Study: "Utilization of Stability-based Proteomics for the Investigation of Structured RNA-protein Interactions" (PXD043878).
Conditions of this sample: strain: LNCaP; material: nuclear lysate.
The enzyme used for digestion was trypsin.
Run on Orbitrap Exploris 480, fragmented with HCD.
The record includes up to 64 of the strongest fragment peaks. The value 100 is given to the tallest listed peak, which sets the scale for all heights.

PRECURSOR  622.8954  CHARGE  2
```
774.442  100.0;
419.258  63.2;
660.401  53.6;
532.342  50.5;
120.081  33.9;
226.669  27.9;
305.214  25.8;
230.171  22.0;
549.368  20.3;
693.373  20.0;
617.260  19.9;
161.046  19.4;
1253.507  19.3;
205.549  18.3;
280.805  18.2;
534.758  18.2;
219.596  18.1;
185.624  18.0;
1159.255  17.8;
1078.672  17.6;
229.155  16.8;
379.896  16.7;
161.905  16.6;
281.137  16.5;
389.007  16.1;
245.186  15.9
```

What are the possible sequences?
{"(tmtpro)-NLQNLLIL": "secure"}

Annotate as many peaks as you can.
245.186 y2, 305.214 cleaved tag, 419.258 b1, 532.342 b2, 660.401 b3, 774.442 b4

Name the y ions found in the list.
y2.